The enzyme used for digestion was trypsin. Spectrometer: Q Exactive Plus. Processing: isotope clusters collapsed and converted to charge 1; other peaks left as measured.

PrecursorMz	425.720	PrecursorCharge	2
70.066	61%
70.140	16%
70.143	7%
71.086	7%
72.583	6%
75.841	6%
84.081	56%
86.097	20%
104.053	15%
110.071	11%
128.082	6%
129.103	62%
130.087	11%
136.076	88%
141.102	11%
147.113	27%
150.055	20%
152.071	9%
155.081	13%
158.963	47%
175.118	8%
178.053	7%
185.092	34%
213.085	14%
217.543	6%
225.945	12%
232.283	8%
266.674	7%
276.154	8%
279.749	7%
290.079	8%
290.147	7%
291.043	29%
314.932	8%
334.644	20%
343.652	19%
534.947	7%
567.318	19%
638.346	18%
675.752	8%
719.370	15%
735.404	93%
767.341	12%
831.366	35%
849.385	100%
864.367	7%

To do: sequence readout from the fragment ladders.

The precursor m/z of 425.720 at charge 2+ translates to a neutral mass of 849.425 Da.

y series, read from the C-terminus, beginning at water plus a proton (19.018):
y1 147.113: +128.095 = K
y2 276.154: +129.041 = E
y4 567.318: +291.164 = perhaps K + Y (order unknown)
y5 638.346: +71.028 = A
y6 735.404: +97.058 = P
Gap between the last y ion and the whole peptide (MH+): 115.03 = D

Reading, N- to C-terminus: DPA<gap 291.164>EK (unresolved stretches are given as masses).

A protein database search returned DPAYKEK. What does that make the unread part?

YK weighs 291.158, for the gap of 291.164.
The peptide's calculated mass is 849.423 Da.

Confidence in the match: very strong
Peak labels: 735.40 = y6, 136.08 = Imm-Y, 129.10 = y1-H2O, 70.07 = Imm-P, 84.08 = Imm-K-NH3, 185.09 = a2, 147.11 = y1, 567.32 = y4, 638.35 = y5, 213.09 = b2, 130.09 = y1-NH3, 276.15 = y2